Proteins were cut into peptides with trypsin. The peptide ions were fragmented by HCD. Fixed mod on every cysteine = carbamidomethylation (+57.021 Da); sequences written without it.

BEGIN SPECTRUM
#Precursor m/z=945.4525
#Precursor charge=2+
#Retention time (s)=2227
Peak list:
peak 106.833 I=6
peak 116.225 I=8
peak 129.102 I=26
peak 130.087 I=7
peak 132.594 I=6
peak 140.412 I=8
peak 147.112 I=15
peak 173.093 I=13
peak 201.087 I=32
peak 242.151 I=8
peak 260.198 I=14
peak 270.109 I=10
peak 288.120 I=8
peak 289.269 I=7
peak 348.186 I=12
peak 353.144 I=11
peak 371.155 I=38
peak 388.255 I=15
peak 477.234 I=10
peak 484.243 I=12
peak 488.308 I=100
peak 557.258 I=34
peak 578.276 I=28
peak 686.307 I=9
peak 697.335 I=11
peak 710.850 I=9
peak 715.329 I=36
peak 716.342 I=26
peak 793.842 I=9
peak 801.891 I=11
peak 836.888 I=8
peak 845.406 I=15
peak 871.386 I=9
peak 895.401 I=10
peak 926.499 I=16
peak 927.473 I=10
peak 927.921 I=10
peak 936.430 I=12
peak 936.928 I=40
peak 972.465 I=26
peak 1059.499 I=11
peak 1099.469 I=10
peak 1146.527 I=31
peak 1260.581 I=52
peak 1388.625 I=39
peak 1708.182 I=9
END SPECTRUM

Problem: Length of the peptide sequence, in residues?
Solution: It has 18 residues.

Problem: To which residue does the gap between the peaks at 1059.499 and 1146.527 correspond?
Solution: A difference of 87.028 is observed; it matches serine (S), residue mass 87.032.

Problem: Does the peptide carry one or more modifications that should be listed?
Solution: Nope.

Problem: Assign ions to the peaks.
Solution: {"147.112": "y_1", "348.186": "y_3", "477.234": "y_4", "578.276": "y_5", "715.329": "y_6", "972.465": "y_9", "1059.499": "y_10", "1146.527": "y_11", "1260.581": "y_12", "1388.625": "y_13", "801.891": "y_15²⁺", "845.406": "y_16²⁺", "201.087": "b_2", "288.120": "b_3", "129.102": "y_1-H2O", "130.087": "y_1-NH3", "697.335": "y_6-H2O", "686.307": "y_13-NH3²⁺", "836.888": "y_16-NH3²⁺", "270.109": "b_3-H2O", "371.155": "b_4-H2O", "484.243": "b_5-H2O", "173.093": "a_2", "936.430": "p-H2O²⁺", "936.928": "p-NH3²⁺", "242.151": "internal-LQ"}

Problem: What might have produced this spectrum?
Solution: AESTLQNSSSAVHTESNK (confidence 99%)

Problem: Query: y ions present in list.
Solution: y1, y3, y4, y5, y6, y9, y10, y11, y12, y13, y15 and y16.

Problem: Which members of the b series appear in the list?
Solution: b2 and b3.

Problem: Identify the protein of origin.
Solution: WD repeat-containing protein 76 (WDR76, Q9H967), residues 105 to 122.